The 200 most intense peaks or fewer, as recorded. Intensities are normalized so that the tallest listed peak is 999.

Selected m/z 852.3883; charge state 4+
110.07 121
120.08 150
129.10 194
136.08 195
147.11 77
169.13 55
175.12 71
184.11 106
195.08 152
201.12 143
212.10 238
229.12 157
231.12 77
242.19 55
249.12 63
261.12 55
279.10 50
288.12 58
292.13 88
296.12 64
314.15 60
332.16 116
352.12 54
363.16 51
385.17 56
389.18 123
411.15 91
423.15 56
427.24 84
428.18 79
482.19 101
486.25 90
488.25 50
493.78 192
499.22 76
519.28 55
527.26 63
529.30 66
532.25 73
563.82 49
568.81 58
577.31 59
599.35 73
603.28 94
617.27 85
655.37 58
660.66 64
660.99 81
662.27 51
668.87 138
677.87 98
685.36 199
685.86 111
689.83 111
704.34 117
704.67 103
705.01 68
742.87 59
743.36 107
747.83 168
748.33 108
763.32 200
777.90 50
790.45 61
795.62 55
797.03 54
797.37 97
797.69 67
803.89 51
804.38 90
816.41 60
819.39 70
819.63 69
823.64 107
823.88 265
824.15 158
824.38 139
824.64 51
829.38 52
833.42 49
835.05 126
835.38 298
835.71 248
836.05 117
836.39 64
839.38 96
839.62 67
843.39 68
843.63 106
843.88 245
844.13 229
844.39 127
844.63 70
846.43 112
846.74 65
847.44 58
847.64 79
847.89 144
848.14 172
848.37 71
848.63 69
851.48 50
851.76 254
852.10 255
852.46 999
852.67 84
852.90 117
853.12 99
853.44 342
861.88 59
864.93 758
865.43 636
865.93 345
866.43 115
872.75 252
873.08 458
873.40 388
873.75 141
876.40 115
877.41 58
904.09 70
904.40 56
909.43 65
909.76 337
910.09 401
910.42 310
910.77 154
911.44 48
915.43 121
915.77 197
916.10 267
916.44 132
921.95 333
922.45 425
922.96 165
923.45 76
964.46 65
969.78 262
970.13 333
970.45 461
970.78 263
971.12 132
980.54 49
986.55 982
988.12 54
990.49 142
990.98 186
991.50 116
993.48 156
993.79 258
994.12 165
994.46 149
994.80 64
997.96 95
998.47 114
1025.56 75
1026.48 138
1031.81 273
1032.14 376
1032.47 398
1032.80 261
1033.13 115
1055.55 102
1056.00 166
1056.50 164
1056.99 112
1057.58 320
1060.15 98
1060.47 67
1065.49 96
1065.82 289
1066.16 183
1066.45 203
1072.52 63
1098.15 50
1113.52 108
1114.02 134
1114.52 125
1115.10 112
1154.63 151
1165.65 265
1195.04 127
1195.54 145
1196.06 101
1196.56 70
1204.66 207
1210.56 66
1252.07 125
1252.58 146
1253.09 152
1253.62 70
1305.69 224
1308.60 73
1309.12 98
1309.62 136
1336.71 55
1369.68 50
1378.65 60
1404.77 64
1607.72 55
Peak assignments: 175.12: y1 +R, 1025.56: y8, 1369.68: y11 +IC(cam)A, 685.36: y11²⁺, 742.87: y12²⁺ +D, 816.41: y13²⁺ +F, 864.93: y14²⁺ +P, 921.95: y15²⁺ +N, 990.49: y16²⁺ +H, 660.66: y16³⁺, 1056.00: y17²⁺ +M, 704.34: y17³⁺, 1113.52: y18²⁺ +D, 1195.04: y19²⁺ +Y, 797.03: y19³⁺, 1252.07: y20²⁺ +N, 835.05: y20³⁺, 1308.60: y21²⁺ +L, 872.75: y21³⁺, 915.43: y22³⁺ +Q, 969.78: y23³⁺ +Y, 993.48: y24³⁺ +A, 1031.81: y25³⁺ +D, 1065.49: y26³⁺ +T, 212.10: b2 +NP, 428.18: b4 +TD, 499.22: b5 +A, 662.27: b6 +Y, 195.08: b2-NH3, 296.12: b3-NH3, 411.15: b4-NH3, 482.19: b5-NH3, 1066.45: b18-H2O²⁺, 1607.72: b27-NH3²⁺, 184.11: a2, 847.64: parent-H2O⁴⁺, 847.89: parent-NH3⁴⁺, 288.12: internal TDA, 363.16: internal AYQ, 385.17: internal PTDA, 110.07: Imm-H, 120.08: Imm-F, 136.08: Imm-Y, 660.99: y16³⁺+i, 685.86: y11²⁺+i, 704.67: y17³⁺+i, 705.01: y17³⁺+2i, 743.36: y12²⁺+i, 797.37: y19³⁺+i, 797.69: y19³⁺+2i, 835.38: y20³⁺+i, 848.14: parent-NH3⁴⁺+i, 865.43: y14²⁺+i, 865.93: y14²⁺+2i, 866.43: y14²⁺+3i, 873.08: y21³⁺+i, 915.77: y22³⁺+i, 916.10: y22³⁺+2i, 916.44: y22³⁺+3i, 922.45: y15²⁺+i, 922.96: y15²⁺+2i, 923.45: y15²⁺+3i, 970.13: y23³⁺+i, 970.45: y23³⁺+2i, 1032.14: y25³⁺+i, 1032.47: y25³⁺+2i, 1032.80: y25³⁺+3i, 1056.50: y17²⁺+i, 1056.99: y17²⁺+2i, 1065.82: y26³⁺+i, 1066.16: y26³⁺+2i, 1114.02: y18²⁺+i, 1114.52: y18²⁺+2i, 1195.54: y19²⁺+i, 1252.58: y20²⁺+i, 1253.09: y20²⁺+2i
Likeliest peptide: NPTDAYQLNYDMHNPFDIC(cam)AASYRPIYR as its M+1 isotope
Reliability: uncertain
Other contenders: NPTDAYQ(deam)LNYDMHNPFDIC(cam)AASYRPIYR, outside chance
Source protein: Coatomer subunit alpha (COPA, P53621); Location: 1151-1178

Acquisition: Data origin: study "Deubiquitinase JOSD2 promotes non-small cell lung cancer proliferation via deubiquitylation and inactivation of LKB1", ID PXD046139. This one is from Homo sapiens. The study asks how the deubiquitinase JOSD2 promotes non-small cell lung cancer growth, and it identifies LKB1 as a substrate whose kinase activity JOSD2 suppresses. Recorded for this sample: material: cell lysate affinity pull-down. Peptides were generated by digestion with trypsin. The peptide ions were fragmented by HCD; the mass spectrometer was Q Exactive Plus.